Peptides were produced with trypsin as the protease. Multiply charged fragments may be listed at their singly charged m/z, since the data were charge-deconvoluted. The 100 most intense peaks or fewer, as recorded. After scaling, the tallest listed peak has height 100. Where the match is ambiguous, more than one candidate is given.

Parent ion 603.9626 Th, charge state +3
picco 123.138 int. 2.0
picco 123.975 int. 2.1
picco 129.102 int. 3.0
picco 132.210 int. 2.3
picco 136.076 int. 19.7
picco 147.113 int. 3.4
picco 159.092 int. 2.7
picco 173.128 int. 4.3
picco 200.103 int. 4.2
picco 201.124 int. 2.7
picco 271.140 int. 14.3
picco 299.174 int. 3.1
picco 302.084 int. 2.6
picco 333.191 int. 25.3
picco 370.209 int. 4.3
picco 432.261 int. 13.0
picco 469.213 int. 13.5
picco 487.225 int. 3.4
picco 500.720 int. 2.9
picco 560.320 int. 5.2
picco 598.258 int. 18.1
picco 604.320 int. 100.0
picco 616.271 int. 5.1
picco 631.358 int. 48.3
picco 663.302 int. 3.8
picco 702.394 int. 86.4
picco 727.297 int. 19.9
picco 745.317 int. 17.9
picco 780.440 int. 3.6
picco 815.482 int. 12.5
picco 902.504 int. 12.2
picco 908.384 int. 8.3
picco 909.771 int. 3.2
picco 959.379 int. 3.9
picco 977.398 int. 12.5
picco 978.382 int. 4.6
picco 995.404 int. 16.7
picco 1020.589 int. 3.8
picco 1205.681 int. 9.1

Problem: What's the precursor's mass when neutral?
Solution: The calculation (m/z − 1.00728) × 3 returns 1808.866 Da.

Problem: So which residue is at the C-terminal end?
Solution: Lysine, K.

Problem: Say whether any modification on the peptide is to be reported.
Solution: Yes, the following: oxidation on M4.

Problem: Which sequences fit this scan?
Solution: {"EPLM(ox)EEYSIAAQVWK": "99%"}

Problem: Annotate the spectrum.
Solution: y1-H2O at 129.102 | imm(Y) at 136.076 | y1 at 147.113 | imm(W) at 159.092 | int(SI-CO) at 173.128 | int(AQ) at 200.103 | int(SI) at 201.124 | int(AAQ) at 271.140 | int(AQV) at 299.174 | y2 at 333.191 | int(AAQV) at 370.209 | y3 at 432.261 | b4-H2O at 469.213 | b4 at 487.225 | y4 at 560.320 | b5-H2O at 598.258 | b5 at 616.271 | y5 at 631.358 | y6 at 702.394 | b6-H2O at 727.297 | b6 at 745.317 | y7 at 815.482 | y8 at 902.504 | b7 at 908.384 | b8-H2O at 977.398 | b8 at 995.404

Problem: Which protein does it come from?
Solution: AMP deaminase (LOC118275826, A0A9R0DQN1, Spodoptera frugiperda), residues 676 to 690 (not unique: other genes encoding it, 3).

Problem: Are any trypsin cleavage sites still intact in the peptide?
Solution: No missed cleavages.

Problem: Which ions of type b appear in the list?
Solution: b4, b5, b6, b7 and b8.

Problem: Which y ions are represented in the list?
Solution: y1, y2, y3, y4, y5, y6, y7 and y8.